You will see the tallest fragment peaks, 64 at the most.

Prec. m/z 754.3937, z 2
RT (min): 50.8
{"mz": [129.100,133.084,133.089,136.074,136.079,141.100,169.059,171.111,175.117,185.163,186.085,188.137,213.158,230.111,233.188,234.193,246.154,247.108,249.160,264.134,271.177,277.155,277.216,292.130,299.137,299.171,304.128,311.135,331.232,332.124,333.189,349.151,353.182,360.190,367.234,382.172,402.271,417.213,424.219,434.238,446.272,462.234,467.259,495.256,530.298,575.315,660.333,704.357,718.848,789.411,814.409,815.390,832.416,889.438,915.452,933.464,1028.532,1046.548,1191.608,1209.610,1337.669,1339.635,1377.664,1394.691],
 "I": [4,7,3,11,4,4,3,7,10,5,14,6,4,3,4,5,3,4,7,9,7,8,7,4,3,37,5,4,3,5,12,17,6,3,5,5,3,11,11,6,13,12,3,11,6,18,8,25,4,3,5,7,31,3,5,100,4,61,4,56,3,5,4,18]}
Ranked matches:
1. IGQYLTQEELSAR | 0.99
Molecular formula: C65H106N18O23 | Monoisotopic mass: 1506.7678 Da | Mass error: +3.3 ppm | Source protein: Coiled-coil domain-containing protein 97 (CCDC97, Q96F63) | Location: 189-201 | Organism: Homo sapiens | Observed mass: 1506.773 Da | Stretches of unproven order: none
Ion assignments: 136.074 [immonium Y]; 171.111 [b2]; 175.117 [y1]; 186.085 [int(GQ)]; 230.111 [int(TQ)]; 246.154 [y2]; 249.160 [int(YL-CO)]; 264.134 [int(QY-CO)]; 271.177 [a3]; 277.155 [int(YL)]; 292.130 [int(QY)]; 299.171 [b3]; 333.189 [y3]; 349.151 [int(GQY)]; 434.238 [a4]; 446.272 [y4]; 462.234 [b4]; 575.315 [b5]; 660.333 [y11-H2O++]; 704.357 [y6]; 814.409 [y7-H2O]; 815.390 [y7-NH3]; 832.416 [y7]; 915.452 [b8-H2O]; 933.464 [b8]; 1028.532 [y9-H2O]; 1046.548 [y9]; 1191.608 [y10-H2O]; 1209.610 [y10]; 1337.669 [y11]; 1377.664 [y12-NH3]; 1394.691 [y12]

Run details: The sample originates from Homo sapiens. Conditions of this sample: clinical group: histologically normal; time: adult; material: B cells; extract: basic reversed-phase peptide fractionation; method: basic reversed-phase fractionation, LTQ Orbitrap Elite; fraction: 09. Peptides were fragmented with HCD.